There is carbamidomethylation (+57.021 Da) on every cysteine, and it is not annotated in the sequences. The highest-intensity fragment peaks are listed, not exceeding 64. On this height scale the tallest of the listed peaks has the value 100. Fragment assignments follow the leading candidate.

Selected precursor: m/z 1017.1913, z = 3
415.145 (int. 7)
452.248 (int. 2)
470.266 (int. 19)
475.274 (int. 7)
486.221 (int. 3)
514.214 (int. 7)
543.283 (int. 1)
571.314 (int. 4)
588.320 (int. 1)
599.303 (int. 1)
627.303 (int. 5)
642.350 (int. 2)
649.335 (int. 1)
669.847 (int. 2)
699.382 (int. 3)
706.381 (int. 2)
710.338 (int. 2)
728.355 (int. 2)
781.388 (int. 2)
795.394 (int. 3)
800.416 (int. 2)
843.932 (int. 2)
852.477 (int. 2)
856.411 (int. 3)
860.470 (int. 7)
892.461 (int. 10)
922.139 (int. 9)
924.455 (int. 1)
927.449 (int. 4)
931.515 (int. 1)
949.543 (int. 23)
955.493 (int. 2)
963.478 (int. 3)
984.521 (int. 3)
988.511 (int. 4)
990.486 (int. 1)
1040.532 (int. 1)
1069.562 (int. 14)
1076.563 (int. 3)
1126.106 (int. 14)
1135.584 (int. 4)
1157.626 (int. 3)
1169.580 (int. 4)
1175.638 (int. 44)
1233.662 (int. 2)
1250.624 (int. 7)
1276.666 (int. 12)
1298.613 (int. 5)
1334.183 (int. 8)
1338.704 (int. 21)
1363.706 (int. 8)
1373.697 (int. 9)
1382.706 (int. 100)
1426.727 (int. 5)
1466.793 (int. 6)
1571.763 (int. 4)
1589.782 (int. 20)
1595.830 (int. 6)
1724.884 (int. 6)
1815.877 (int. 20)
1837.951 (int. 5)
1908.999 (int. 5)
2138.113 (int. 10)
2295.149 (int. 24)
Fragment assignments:
int. PDSD: 415.145
y4-H2O: 452.248
y4: 470.266
y9(2+): 475.274
int. PDSDV: 514.214
y5: 571.314
y11(2+): 588.320
int. PDSDVI: 627.303
y6: 642.350
y12(2+): 669.847
y8: 852.477
y25(3+): 922.139
y9-H2O: 931.515
y9: 949.543
y19(2+): 1069.562
y20(2+): 1126.106
y11-H2O: 1157.626
y11: 1175.638
y23(2+): 1276.666
y24(2+): 1334.183
y12: 1338.704
y25-H2O(2+): 1373.697
y25(2+): 1382.706
y13: 1466.793
y14: 1595.830
y15: 1724.884
y16: 1837.951
y17: 1908.999
y19: 2138.113
b20: 2295.149
First choice: WVPDSDVITQALEEKYPEPPLATPPEK
Conf.: 99%
Other possibilities: none
Modified residues: none
Molecular formula: C140H213N31O45
Error: +6.2 ppm
Bonds covered: 18 of 26
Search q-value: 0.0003
Measured neutral mass: 3048.552 Da

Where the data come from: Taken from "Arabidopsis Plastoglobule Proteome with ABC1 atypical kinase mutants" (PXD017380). This one is from Arabidopsis thaliana. Sample conditions: strain: Col-0; time: 2.5 weeks growth; medium: soil, 16 hour photoperiod. Proteolysis was carried out with trypsin. The experiment used Q Exactive as its mass spectrometer.